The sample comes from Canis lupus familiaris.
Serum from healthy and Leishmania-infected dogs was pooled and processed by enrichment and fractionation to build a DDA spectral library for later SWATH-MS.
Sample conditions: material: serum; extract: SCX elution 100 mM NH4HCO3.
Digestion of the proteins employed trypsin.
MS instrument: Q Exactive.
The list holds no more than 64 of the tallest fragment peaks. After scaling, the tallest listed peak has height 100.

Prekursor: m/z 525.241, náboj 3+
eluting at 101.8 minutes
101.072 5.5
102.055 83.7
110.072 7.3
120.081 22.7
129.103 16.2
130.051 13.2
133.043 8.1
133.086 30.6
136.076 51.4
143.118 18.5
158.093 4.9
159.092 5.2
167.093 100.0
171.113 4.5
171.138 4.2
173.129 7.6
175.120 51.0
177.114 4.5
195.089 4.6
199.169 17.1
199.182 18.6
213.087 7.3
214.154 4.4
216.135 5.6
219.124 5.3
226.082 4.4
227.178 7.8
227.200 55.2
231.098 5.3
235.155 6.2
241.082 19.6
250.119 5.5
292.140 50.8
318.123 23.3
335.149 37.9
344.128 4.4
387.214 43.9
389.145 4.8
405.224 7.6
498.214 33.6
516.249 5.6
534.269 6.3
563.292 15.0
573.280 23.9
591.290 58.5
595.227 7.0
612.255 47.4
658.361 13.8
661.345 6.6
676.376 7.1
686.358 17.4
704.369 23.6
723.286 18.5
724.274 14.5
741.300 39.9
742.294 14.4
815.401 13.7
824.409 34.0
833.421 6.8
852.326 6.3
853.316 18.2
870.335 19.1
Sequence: H[Carbamidomethyl]PLEGLEENYC[Carbamidomethyl]R (0.50); alternatively [Carbamidomethyl]-HPLEGLEENYC[Carbamidomethyl]R (0.35)
Too few site-determining ions to place the modification firmly.
Neutral mass: 1572.701 Da
Interpreted peaks, taking the likeliest candidate: y1 +R 175.12 | y2 +C[Carbamidomethyl] 335.15 | y3 +Y 498.21 | y4 +N 612.26 | y5 +E 741.30 | y6 +E 870.34 | b2 +H[Carbamidomethyl]P 292.14 | b3 +L 405.22 | b4 +E 534.27 | b5 +G 591.29 | b6 +L 704.37 | b7 +E 833.42 | y1-NH3 158.09 | y2-NH3 318.12 | y4-NH3 595.23 | y5-H2O 723.29 | y5-NH3 724.27 | y6-H2O 852.33 | y6-NH3 853.32 | b3-H2O 387.21 | b4-H2O 516.25 | b5-H2O 573.28 | b6-H2O 686.36 | b7-H2O 815.40 | a1 167.09 | a5 563.29 | a6 676.38 | internal GL-CO 143.12 | internal GL 171.11 | immonium E 102.06 | immonium H 110.07 | immonium C(cam) 133.04 | immonium Y 136.08